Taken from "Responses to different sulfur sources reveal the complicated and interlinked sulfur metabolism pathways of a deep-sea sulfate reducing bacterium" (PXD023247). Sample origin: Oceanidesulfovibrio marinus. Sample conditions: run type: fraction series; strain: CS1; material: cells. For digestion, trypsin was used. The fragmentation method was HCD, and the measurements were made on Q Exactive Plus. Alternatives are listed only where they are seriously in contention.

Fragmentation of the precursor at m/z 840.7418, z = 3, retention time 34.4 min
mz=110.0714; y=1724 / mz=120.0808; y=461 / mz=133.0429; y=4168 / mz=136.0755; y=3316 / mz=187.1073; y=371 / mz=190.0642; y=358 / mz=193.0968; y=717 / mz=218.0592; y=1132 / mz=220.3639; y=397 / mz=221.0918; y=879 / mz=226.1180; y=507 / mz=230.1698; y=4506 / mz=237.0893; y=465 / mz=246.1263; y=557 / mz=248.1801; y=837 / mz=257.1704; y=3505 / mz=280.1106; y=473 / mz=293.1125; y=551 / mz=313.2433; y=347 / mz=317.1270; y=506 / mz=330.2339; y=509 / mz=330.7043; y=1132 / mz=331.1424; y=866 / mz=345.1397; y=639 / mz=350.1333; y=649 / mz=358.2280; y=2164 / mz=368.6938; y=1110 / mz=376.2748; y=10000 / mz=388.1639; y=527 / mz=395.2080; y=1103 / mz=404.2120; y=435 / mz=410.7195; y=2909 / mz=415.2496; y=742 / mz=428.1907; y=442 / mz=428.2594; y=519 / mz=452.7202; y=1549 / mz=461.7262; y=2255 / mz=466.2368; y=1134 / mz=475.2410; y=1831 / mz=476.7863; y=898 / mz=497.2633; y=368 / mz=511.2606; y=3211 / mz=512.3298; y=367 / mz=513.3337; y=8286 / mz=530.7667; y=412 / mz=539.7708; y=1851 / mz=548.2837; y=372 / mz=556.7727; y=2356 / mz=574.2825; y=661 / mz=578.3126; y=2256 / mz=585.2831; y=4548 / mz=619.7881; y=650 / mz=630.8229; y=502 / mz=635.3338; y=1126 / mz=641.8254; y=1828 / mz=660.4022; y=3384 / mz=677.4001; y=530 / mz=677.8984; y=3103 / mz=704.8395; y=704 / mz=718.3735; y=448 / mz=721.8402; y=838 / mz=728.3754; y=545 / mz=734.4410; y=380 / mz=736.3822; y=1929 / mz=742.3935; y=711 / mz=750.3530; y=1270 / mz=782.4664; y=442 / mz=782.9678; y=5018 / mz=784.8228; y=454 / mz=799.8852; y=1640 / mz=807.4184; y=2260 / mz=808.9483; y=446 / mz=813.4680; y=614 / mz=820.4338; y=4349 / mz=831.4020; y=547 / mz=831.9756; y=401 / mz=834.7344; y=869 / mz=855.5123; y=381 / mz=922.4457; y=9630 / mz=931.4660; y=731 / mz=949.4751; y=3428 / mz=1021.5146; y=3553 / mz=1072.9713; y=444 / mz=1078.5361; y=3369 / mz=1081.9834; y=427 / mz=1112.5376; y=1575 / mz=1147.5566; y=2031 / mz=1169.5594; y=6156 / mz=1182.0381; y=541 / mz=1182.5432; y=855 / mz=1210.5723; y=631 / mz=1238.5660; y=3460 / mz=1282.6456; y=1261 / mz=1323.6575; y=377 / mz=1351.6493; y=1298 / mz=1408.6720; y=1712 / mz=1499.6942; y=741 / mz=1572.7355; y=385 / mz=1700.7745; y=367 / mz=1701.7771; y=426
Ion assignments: y1+ at 376.2748, b7+ at 922.4457, y2+ at 513.3337, y7+ at 1169.5594, y7++ at 585.2831, intact tag at 230.1698, y4+ at 820.4338, immonium C(cam) at 133.0429, b8+ at 1021.5146, y2++ at 257.1704, b10+ at 1238.5660, y5+ at 949.4751, y3+ at 660.4022, b9+ at 1078.5361, immonium Y at 136.0755, y4++ at 410.7195, y6++ at 556.7727, b6+ at 807.4184, b3+ at 578.3126, b1+ at 358.2280, b5+ at 736.3822, y5++ at 475.2410, y8++ at 641.8254, immonium H at 110.0714, b12+ at 1408.6720, y11++ at 799.8852, y6+ at 1112.5376, b11+ at 1351.6493, y10++ at 750.3530, y8+ at 1282.6456, y5-H2O++ at 466.2368, int(GC[+57.0215]) at 218.0592, y3++ at 330.7043, b4+ at 635.3338, int(GY) at 221.0918, precursor-H2O+++ at 834.7344, int(GC[+57.0215]I) at 331.1424, y9++ at 721.8402, b2+ at 415.2496, y10+ at 1499.6942, y5-H2O+ at 931.4660, int(GY-CO) at 193.0968, int(GYE) at 350.1333, int(GTAD) at 345.1397, a10+ at 1210.5723, int(YE) at 293.1125, int(GC[+57.0215]IG) at 388.1639, a1+ at 330.2339, int(VGC[+57.0215]) at 317.1270, immonium F at 120.0808, b5-H2O+ at 718.3735, b17++ at 1072.9713, b14+ isotope at 1701.7771, a11+ at 1323.6575, b14+ at 1700.7745, int(GC[+57.0215]-CO) at 190.0642
Candidate peptides:
* [+229.1629]-QGYGTADVGC[+57.0215]IGYEC[+57.0215]FHK[+229.1629] (firm, 99%)
Molecular formula: C105[13C]8H168N26[15N]2O33S2; Calculated monoisotopic mass: 2519.1979 Da; Mass error: +2.2 ppm; Matched intensity: 76%; Backbone bonds with an ion: 17 of 17; Neutral mass: 2519.204 Da; Residues the ladder does not order: none